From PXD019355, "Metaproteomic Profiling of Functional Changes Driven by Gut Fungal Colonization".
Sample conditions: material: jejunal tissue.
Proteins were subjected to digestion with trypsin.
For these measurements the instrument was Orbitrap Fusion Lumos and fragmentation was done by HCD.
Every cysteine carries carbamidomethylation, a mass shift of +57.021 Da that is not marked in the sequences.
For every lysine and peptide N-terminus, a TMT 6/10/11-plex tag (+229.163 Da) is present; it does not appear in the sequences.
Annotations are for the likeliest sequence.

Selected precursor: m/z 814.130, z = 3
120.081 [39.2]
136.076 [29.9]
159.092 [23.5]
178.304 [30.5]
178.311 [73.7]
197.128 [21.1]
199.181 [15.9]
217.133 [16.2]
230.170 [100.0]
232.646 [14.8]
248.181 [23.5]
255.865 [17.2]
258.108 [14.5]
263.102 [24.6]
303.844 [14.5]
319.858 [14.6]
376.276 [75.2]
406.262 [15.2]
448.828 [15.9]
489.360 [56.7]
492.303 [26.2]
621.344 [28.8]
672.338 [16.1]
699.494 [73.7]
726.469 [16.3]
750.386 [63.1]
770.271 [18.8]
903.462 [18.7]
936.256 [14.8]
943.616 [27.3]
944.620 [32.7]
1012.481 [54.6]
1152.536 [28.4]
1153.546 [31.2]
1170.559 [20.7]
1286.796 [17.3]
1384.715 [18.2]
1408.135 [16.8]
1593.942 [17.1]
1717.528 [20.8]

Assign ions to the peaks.
120.081 immonium F
136.076 immonium Y
230.170 cleaved tag
263.102 internal FD
376.276 y1
489.360 y2
492.303 b2
621.344 b3
699.494 y4
750.386 b4
943.616 y6
1012.481 b6
1152.536 b8-H2O
1153.546 b8-H2O 13C
1170.559 b8

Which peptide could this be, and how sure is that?
YVEEFDASLLTPFPLLK (confidence 99%)

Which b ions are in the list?
b2, b3, b4, b6 and b8.

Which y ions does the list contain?
y1, y2, y4 and y6.

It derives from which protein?
Glutathione S-transferase A1 (Gsta1, P13745), residues 166 to 182; it is shared, with other genes numbering 2.

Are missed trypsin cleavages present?
No, none.